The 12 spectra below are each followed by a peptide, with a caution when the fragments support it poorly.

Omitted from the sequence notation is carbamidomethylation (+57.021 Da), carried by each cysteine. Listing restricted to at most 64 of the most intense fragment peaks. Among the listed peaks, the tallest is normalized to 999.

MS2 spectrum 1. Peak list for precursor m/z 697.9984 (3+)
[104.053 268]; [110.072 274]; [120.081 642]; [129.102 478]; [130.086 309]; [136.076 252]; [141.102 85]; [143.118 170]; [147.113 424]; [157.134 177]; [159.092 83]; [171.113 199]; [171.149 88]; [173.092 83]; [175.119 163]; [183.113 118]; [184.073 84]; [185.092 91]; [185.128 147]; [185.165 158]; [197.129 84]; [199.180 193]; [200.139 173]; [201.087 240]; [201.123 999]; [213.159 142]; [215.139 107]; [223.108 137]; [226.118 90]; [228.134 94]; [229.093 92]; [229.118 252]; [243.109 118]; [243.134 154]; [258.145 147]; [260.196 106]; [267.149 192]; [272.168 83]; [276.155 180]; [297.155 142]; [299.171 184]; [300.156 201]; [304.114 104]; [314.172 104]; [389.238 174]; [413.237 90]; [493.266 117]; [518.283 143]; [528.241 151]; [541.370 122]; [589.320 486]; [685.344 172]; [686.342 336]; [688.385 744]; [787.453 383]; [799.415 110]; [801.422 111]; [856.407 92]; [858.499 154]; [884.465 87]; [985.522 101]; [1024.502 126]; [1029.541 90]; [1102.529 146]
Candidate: DLGGNATTSDMGNAVVAELEK
Posterior probability: 0.99
Labelled peaks:
M immonium: 104.05
y1-H2O+: 129.10
y1-NH3+: 130.09
y1+: 147.11
a2+: 201.12
int. LGG: 228.13
int. GGN: 229.09
b2+: 229.12
int. GNA: 243.11
a3+: 258.15
y2+: 276.16
int. VAE: 300.16
int. TSD: 304.11
int. AEL: 314.17
y3+: 389.24
int. VAEL: 413.24
y4+: 518.28
b6+: 528.24
y5+: 589.32
y6+: 688.39
y7+: 787.45
y8+: 858.50
y10+: 1029.54

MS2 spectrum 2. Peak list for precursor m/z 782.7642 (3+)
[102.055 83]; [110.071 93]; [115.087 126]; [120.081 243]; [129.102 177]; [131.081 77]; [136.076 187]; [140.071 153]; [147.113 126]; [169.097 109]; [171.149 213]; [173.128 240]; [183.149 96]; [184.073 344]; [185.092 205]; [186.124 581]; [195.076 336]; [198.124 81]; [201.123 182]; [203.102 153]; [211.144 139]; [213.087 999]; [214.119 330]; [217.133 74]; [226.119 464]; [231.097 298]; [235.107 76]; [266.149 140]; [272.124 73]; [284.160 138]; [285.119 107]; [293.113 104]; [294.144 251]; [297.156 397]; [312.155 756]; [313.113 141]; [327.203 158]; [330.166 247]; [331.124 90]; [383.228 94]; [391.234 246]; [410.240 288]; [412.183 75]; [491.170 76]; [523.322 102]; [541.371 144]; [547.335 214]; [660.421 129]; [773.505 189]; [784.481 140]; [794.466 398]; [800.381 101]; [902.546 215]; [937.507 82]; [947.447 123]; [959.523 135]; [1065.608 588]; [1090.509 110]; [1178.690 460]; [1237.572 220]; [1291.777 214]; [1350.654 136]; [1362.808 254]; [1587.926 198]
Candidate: ETVVGDGTPQALIYELLRPFK
Posterior probability: 0.99
Labelled peaks:
a1+: 102.06
F immonium: 120.08
y1-H2O+: 129.10
Y immonium: 136.08
y1+: 147.11
int. TV-CO: 173.13
int. PQ-CO: 198.12
int. TV: 201.12
a2+: 203.10
b2-H2O+: 213.09
int. PQ: 226.12
b2+: 231.10
int. VGD: 272.12
int. YE: 293.11
int. PQA: 297.16
b3-H2O+: 312.16
b3+: 330.17
int. GDGT: 331.12
y3+: 391.23
int. PQAL: 410.24
int. PQALI: 523.32
y4+: 547.34
y5+: 660.42
y6+: 773.51
y13++: 794.47
y7+: 902.55
y17++: 959.52
y8+: 1065.61
y9+: 1178.69
y10+: 1291.78
y11+: 1362.81
y13+: 1587.93

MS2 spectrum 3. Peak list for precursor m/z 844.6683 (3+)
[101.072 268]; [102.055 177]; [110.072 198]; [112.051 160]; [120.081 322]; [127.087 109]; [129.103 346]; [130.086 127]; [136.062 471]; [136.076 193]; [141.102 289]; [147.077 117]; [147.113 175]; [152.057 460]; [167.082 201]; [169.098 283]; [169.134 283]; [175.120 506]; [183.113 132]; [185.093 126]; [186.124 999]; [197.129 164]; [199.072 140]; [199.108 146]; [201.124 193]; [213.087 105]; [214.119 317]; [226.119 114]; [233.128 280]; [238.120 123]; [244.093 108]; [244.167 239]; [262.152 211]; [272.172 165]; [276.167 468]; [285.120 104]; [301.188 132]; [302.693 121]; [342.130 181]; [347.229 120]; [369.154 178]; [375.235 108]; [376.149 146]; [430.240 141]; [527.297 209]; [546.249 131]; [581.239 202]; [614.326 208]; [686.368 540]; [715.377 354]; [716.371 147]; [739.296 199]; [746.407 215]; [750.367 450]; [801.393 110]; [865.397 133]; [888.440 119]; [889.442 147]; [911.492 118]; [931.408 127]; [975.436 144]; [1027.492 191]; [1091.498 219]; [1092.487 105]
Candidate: NVEEDNESDLS[Phospho]EPEDPM[Oxidation]MLSR
Posterior probability: 0.55
Other candidates: NVEEDNES[Phospho]DLSEPEDPMM[Oxidation]LSR (0.20); NVEEDNES[Phospho]DLSEPEDPM[Oxidation]MLSR (0.15)
Localization is not certain.
Labelled peaks (top candidate):
E immonium: 102.06
y1+: 175.12
a2+: 186.12
b2+: 214.12
y2+: 262.15
int. PED: 342.13
y3+: 375.24
y9++: 546.25
y6-CH4SO+: 686.37
y6+: 750.37
y7-CH4SO+: 801.39
y7+: 865.40
y9-CH4SO+: 1027.49
y9+: 1091.50

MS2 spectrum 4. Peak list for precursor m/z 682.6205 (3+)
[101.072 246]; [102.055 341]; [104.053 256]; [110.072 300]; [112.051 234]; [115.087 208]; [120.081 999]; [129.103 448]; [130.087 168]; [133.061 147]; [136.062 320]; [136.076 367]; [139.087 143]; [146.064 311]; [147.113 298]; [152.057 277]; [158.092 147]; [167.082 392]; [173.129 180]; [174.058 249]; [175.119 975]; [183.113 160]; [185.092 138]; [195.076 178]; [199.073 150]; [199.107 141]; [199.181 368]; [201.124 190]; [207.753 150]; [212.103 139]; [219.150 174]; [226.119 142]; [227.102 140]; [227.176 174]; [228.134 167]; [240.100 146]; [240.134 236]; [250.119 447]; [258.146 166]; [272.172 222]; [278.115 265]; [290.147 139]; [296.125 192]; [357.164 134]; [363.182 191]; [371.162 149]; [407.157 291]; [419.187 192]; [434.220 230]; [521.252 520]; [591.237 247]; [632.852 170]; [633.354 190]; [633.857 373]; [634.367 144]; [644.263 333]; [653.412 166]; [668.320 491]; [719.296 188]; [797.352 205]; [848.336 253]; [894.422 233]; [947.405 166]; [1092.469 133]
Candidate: TDRSDS[Phospho]PLFVEQGDEDR
Posterior probability: 0.80
Other candidates: TDRS[Phospho]DSPLFVEQGDEDR (0.10); T[Phospho]DRSDSPLFVEQGDEDR (0.10)
Localization is not certain.
Labelled peaks (top candidate):
Q immonium: 101.07
E immonium: 102.06
F immonium: 120.08
y1-NH3+: 158.09
y1+: 175.12
b2-H2O+: 199.07
y2+: 290.15
y5++: 296.13
b7-H3PO4++: 371.16
y3+: 419.19
y5+: 591.24
b6-H3PO4+: 644.26
y6+: 719.30
y7+: 848.34
y8+: 947.41

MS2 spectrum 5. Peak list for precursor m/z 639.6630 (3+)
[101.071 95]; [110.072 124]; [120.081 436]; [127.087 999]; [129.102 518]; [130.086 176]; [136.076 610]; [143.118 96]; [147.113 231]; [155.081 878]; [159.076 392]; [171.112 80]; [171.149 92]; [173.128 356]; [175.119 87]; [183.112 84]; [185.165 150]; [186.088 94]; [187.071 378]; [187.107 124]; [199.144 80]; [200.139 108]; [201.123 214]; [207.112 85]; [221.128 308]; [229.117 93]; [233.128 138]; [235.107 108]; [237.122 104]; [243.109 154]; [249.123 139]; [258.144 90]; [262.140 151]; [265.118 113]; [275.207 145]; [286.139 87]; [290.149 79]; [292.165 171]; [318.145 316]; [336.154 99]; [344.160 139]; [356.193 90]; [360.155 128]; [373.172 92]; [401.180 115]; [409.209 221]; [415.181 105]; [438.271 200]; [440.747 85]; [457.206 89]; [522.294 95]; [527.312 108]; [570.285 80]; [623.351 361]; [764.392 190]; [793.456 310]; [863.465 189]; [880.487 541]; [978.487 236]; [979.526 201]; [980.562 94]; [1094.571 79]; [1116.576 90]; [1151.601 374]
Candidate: GPYTFSIGDVSGLGQYKK
Posterior probability: 0.99
Labelled peaks:
Q immonium: 101.07
F immonium: 120.08
a2+: 127.09
y1-H2O+: 129.10
y1-NH3+: 130.09
Y immonium: 136.08
int. IG-CO: 143.12
y1+: 147.11
b2+: 155.08
int. IG: 171.11
int. SI-CO: 173.13
int. SI-H2O: 183.11
int. GQ: 186.09
int. VS: 187.11
int. SI: 201.12
int. FS-CO: 207.11
int. TF-CO: 221.13
int. FS: 235.11
int. YT-CO: 237.12
int. TF: 249.12
int. SIG: 258.14
int. YT: 265.12
y2+: 275.21
int. IGD: 286.14
a3+: 290.15
int. YK: 292.17
b3+: 318.15
int. TFS: 336.15
int. GLGQ: 356.19
int. SIGD: 373.17
b4-H2O+: 401.18
y3+: 438.27
y8++: 440.75
y5+: 623.35
y7+: 793.46
y8-NH3+: 863.47
y8+: 880.49
y10+: 1094.57
y11+: 1151.60

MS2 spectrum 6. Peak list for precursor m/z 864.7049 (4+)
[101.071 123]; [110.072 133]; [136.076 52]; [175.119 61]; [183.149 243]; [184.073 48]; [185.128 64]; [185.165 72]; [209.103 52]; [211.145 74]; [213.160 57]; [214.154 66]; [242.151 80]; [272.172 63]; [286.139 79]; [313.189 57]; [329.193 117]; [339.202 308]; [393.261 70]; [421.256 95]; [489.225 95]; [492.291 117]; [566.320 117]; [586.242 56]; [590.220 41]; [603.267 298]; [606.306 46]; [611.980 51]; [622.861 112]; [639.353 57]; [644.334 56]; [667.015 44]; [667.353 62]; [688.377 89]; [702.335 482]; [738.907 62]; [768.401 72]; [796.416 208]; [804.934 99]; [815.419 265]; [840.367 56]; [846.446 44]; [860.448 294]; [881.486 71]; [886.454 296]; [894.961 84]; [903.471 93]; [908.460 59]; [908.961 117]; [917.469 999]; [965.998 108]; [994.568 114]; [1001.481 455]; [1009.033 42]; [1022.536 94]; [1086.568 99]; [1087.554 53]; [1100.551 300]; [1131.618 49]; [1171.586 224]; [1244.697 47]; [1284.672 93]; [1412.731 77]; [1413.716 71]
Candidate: IVAHAFEIIHLMTDQNPIQIAVDAIVNCGPR
Posterior probability: 0.99
Labelled peaks:
Q immonium: 101.07
H immonium: 110.07
y1+: 175.12
int. PI-CO: 183.15
int. IA: 185.13
a2+: 185.17
int. AH: 209.10
int. PI: 211.15
b2+: 213.16
int. IQ-CO: 214.15
int. IQ: 242.15
y2+: 272.17
int. AVD: 286.14
int. QIA: 313.19
y3+: 329.19
int. PIQ: 339.20
a4+: 393.26
b4+: 421.26
y4+: 489.23
b5+: 492.29
b10++: 566.32
y5-NH3+: 586.24
y5+: 603.27
b16+++: 611.98
b11++: 622.86
b6+: 639.35
b17+++: 644.33
b12++: 688.38
y6+: 702.34
b13++: 738.91
b7+: 768.40
b14++: 796.42
y7+: 815.42
b15++: 860.45
b8+: 881.49
y8+: 886.45
b16-H2O++: 908.46
b16-NH3++: 908.96
b16++: 917.47
b17++: 966.00
b9+: 994.57
y9+: 1001.48
b18++: 1022.54
b19++: 1086.57
y10+: 1100.55
b10+: 1131.62
y11+: 1171.59
y12+: 1284.67
y13+: 1412.73

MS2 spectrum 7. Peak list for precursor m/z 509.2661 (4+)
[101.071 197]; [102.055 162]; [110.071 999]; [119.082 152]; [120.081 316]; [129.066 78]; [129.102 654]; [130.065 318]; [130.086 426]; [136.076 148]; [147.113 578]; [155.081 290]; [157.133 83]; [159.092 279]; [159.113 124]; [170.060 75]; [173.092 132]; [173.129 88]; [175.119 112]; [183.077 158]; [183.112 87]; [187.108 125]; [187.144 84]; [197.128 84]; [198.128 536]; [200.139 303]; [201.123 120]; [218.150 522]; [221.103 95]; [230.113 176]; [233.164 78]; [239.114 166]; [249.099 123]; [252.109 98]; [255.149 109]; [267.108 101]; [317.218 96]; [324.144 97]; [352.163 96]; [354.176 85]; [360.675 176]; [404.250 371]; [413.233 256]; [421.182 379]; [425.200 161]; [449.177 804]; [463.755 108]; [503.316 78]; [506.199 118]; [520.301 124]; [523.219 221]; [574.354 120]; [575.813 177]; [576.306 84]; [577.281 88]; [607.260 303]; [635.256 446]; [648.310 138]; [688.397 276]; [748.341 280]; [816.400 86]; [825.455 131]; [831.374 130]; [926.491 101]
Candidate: EAEHWLTQLTHNAVSVAK
Posterior probability: 0.99
Labelled peaks:
Q immonium: 101.07
a1+: 102.06
H immonium: 110.07
y1-H2O+: 129.10
y1-NH3+: 130.09
y1+: 147.11
W immonium: 159.09
y3++: 159.11
a2+: 173.09
b2-H2O+: 183.08
int. VS: 187.11
y2-H2O+: 200.14
y2-NH3+: 201.12
y2+: 218.15
int. TH-H2O: 221.10
int. TQ: 230.11
int. TH: 239.11
int. EH-H2O: 249.10
int. HN: 252.11
int. EH: 267.11
y3+: 317.22
int. HW: 324.14
y4+: 404.25
y8++: 413.23
b7-H2O++: 425.20
b4-H2O+: 449.18
y9++: 463.76
y5+: 503.32
y10++: 520.30
y6+: 574.35
y11-NH3++: 575.81
b5-H2O+: 635.26
y7+: 688.40
b6-H2O+: 748.34
y8+: 825.46
y9+: 926.49

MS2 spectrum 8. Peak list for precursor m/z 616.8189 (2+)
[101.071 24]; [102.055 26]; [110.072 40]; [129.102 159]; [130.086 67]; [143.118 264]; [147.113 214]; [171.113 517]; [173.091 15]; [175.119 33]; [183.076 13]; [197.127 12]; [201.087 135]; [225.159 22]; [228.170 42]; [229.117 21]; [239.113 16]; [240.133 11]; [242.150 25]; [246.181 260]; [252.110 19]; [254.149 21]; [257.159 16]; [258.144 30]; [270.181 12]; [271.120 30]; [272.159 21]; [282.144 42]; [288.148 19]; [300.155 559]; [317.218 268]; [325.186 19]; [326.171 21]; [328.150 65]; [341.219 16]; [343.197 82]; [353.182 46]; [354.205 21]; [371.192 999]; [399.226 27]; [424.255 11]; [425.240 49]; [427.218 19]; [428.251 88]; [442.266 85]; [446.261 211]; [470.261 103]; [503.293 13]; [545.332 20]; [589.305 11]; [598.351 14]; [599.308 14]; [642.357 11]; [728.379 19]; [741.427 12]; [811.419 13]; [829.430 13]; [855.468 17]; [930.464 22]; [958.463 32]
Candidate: MRPLTETEQK
Posterior probability: 0.90
Labelled peaks:
Q immonium: 101.07
E immonium: 102.06
y1-H2O+: 129.10
y1-NH3+: 130.09
y1+: 147.11
y2-H2O+: 257.16
y2-NH3+: 258.14
b2-NH3+: 271.12
b2+: 288.15
b6+: 728.38
b7-H2O+: 811.42
b7+: 829.43
b8+: 958.46

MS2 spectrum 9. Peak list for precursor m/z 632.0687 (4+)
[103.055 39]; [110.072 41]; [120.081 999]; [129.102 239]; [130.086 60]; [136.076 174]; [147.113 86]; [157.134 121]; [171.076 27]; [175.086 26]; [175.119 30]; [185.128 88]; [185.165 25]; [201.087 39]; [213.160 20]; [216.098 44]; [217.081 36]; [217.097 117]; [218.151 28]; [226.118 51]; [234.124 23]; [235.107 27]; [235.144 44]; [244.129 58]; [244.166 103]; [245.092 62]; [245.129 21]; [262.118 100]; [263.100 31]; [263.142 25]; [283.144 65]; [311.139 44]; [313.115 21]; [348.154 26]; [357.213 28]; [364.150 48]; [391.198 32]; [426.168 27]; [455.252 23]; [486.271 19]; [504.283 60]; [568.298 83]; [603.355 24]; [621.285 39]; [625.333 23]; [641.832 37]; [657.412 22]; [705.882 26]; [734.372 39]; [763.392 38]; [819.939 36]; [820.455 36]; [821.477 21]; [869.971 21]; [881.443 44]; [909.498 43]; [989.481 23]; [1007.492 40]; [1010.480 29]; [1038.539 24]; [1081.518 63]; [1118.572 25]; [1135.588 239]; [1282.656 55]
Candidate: FNTDFYVLDKFPEGARPFYAK
Posterior probability: 0.99
Labelled peaks:
F immonium: 120.08
y1-H2O+: 129.10
y1-NH3+: 130.09
Y immonium: 136.08
y1+: 147.11
int. VL-CO: 185.17
int. VL: 213.16
int. NT: 216.10
int. TD: 217.08
y2+: 218.15
a2+: 234.12
int. YA: 235.11
int. DK: 244.13
b2-NH3+: 245.09
int. FP: 245.13
b2+: 262.12
int. FY-CO: 283.14
int. FY: 311.14
int. LDK: 357.21
int. TDF: 364.15
int. DKF: 391.20
int. DFY: 426.17
y8++: 455.25
int. LDKF: 504.28
y10++: 568.30
y5+: 625.33
y11++: 641.83
y12++: 705.88
y13++: 763.39
y14++: 819.94
y8+: 909.50
y9+: 1038.54
y10-NH3+: 1118.57
y10+: 1135.59
y11+: 1282.66

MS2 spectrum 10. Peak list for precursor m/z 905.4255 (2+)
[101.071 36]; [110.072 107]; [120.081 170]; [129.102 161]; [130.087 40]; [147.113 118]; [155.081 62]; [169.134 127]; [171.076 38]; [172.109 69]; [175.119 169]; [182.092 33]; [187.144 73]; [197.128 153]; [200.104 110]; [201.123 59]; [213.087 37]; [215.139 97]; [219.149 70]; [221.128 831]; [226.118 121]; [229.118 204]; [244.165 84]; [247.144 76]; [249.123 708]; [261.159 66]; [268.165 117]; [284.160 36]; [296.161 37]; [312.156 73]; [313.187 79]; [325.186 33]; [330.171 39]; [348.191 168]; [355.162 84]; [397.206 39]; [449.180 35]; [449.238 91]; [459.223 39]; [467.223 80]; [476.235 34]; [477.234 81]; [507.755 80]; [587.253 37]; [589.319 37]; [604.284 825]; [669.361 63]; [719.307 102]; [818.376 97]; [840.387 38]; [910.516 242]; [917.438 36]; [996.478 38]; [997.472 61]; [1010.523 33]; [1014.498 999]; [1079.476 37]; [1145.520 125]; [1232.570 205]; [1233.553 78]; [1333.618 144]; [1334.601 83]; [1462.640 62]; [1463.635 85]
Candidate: TFVETSMPVVDHYER
Posterior probability: 0.99
Labelled peaks:
H immonium: 110.07
F immonium: 120.08
int. PV-CO: 169.13
y1+: 175.12
int. PV: 197.13
int. VE-CO: 201.12
int. FV-CO: 219.15
a2+: 221.13
int. VE: 229.12
int. FV: 247.14
b2+: 249.12
b3+: 348.19
a4+: 449.24
y7++: 459.22
y3+: 467.22
b4+: 477.23
y8++: 507.76
y4-NH3+: 587.25
y4+: 604.28
y5+: 719.31
y6+: 818.38
y7+: 917.44
y8-H2O+: 996.48
y8-NH3+: 997.47
y8+: 1014.50
y10+: 1232.57
y11+: 1333.62
y12+: 1462.64
y12+ isotope: 1463.64

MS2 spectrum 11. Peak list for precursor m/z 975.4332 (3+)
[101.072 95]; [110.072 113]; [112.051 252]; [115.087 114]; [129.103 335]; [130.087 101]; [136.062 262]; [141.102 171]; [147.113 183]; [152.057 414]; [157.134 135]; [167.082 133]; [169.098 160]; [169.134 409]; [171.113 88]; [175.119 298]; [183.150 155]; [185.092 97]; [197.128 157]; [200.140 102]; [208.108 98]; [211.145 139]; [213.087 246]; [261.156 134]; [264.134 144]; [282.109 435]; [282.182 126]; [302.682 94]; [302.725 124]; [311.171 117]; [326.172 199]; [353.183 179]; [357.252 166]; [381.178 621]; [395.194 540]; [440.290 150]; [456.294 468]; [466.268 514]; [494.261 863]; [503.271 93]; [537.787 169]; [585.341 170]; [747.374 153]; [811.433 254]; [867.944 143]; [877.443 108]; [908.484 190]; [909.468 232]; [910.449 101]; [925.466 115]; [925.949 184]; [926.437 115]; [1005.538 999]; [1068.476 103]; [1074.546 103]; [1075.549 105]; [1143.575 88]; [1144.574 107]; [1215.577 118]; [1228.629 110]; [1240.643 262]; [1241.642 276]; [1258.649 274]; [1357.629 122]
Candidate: ALGTTHEQASS[Phospho]PAPVNNTWNTET[Phospho]PIK
Posterior probability: 0.25
Other candidates: ALGTTHEQAS[Phospho]SPAPVNNTWNTET[Phospho]PIK (0.10); ALGTTHEQASSPAPVNNT[Phospho]WNTET[Phospho]PIK (0.10)
Localization is not certain.
Labelled peaks (top candidate):
Q immonium: 101.07
H immonium: 110.07
y1-H2O+: 129.10
y1-NH3+: 130.09
y1+: 147.11
a2+: 157.13
y3+: 357.25
y4-H3PO4+: 440.29
y8+: 1068.48

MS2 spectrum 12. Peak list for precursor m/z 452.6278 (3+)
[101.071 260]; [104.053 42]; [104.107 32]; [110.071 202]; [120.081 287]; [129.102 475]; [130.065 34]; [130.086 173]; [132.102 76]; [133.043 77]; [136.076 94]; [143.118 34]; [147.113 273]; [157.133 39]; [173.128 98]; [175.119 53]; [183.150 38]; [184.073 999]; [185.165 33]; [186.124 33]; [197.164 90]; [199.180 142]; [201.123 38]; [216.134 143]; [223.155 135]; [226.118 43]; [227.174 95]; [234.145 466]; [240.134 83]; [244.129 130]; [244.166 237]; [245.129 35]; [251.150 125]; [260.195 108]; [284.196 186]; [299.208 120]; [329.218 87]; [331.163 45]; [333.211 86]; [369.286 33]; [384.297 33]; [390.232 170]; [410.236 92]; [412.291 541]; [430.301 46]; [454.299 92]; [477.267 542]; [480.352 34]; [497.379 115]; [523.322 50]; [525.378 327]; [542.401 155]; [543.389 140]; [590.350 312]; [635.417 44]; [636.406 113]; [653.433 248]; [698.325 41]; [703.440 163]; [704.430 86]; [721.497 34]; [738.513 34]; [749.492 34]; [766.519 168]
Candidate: KGILLQLLSGVSK
Posterior probability: 0.99
Labelled peaks:
Q immonium: 101.07
y1-H2O+: 129.10
y1-NH3+: 130.09
y1+: 147.11
int. LS-CO: 173.13
b2+: 186.12
int. IL-CO: 199.18
int. LS: 201.12
y2-H2O+: 216.13
int. SGV-H2O: 226.12
int. IL: 227.17
y2+: 234.15
int. SGV: 244.13
int. GIL: 284.20
b3+: 299.21
int. SGVS: 331.16
y3+: 333.21
a4+: 384.30
y4+: 390.23
b4+: 412.29
y5+: 477.27
a5+: 497.38
b5+: 525.38
y6+: 590.35
b6-H2O+: 635.42
b6-NH3+: 636.41
b6+: 653.43
y7+: 703.44
b7-NH3+: 749.49
b7+: 766.52

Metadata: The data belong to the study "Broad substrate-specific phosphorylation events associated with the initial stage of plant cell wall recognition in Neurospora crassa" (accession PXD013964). The sample was taken from Neurospora crassa. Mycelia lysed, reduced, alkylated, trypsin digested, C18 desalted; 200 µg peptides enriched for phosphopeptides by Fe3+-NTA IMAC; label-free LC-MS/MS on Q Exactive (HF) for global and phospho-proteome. The digest was prepared with trypsin.